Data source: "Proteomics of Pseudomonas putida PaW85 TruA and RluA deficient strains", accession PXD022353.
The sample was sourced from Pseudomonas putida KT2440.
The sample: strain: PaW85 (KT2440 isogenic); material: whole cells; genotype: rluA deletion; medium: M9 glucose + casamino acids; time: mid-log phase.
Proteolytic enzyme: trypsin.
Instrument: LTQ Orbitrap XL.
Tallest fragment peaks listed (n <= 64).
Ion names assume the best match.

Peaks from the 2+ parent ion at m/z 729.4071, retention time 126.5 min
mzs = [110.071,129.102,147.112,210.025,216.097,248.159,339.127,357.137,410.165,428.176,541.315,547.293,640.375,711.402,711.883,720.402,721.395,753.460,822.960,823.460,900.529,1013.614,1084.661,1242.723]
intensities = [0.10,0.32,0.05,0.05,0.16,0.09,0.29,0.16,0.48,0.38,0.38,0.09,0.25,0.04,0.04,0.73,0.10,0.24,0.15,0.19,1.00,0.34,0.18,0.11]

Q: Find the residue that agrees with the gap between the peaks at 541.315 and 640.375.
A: Difference 99.060, in line with valine (V) (residue mass 99.068).

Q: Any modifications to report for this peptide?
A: None.

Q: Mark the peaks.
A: 147.11 [y1 +K], 248.16 [y2 +T], 541.32 [y5 +GHV], 640.38 [y6 +V], 753.46 [y7 +L], 900.53 [y8 +F], 1013.61 [y9 +I], 1084.66 [y10 +A], 1242.72 [y12 +GT], 216.10 [b2 +QS], 129.10 [y1-H2O], 357.14 [b4-NH3], 428.18 [b5-NH3], 547.29 [b11-H2O^2], 720.40 [prec-H2O^2], 110.07 [imm(H)]

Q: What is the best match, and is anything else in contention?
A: QSGTAIFLVGHVTK - very strong, 99%

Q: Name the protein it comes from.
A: DNA repair protein RadA (radA, Q88E24), residues 207 to 220.